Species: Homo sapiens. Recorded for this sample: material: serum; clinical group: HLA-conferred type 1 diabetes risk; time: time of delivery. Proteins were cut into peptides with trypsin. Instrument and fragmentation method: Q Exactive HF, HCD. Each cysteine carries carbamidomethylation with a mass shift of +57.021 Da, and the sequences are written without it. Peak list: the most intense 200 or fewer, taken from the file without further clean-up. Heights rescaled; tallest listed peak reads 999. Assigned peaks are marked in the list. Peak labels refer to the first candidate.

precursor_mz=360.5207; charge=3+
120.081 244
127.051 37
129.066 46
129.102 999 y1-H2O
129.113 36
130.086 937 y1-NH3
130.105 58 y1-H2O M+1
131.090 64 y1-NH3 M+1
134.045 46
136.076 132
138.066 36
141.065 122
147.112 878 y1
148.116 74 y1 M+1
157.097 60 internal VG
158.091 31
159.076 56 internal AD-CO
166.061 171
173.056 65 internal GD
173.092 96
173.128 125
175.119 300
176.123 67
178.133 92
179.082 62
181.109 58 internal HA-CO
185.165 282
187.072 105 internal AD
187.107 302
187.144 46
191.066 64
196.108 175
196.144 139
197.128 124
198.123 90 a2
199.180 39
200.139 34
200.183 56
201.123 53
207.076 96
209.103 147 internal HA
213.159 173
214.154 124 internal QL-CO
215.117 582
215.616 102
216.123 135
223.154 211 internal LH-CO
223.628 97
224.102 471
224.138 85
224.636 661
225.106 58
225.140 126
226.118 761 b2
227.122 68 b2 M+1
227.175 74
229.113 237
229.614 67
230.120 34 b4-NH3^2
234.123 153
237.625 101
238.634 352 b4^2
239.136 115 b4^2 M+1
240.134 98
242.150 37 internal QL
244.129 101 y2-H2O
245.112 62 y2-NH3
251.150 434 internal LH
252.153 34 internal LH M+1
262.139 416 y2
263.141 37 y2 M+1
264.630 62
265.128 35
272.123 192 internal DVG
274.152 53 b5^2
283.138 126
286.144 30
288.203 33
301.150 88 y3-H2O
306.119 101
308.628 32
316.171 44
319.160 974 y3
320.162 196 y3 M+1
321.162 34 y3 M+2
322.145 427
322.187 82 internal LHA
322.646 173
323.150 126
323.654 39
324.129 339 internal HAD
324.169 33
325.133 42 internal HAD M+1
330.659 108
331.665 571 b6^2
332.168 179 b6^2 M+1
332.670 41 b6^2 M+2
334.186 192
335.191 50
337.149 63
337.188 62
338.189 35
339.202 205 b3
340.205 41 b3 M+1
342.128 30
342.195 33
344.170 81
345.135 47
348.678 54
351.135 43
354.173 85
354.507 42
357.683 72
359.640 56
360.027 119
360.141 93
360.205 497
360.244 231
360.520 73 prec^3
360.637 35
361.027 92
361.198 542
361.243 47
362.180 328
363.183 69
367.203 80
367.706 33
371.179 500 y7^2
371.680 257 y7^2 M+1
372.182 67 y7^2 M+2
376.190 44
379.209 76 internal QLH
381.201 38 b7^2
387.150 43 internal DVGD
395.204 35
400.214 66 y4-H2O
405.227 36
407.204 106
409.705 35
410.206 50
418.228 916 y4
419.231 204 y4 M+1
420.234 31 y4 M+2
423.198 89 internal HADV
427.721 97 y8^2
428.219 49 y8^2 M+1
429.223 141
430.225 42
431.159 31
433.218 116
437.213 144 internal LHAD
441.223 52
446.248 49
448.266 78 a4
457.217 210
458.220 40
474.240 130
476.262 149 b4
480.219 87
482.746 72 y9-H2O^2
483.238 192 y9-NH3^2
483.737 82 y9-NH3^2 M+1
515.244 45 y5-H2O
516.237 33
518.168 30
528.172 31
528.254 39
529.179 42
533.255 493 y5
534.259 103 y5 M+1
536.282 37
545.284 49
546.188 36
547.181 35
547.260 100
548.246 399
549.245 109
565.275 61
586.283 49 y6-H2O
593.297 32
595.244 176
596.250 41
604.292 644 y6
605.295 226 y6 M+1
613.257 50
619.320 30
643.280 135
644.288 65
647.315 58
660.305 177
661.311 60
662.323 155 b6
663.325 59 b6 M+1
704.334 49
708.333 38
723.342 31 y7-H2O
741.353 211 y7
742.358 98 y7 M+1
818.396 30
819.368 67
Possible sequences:
  PQLHADVGDK, probability 0.99
Chemical formula: C46H74N14O16
Monoisotopic mass: 1078.5407 Da
Error: -0.4 ppm
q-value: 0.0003
From protein: Ceruloplasmin (CP, P00450)
Protein positions: 810-819
Protein's organism: Homo sapiens
Precursor neutral mass: 1078.540 Da
Termini: one end was not made by the enzyme
Order not fixed by the main ion series: P1-Q2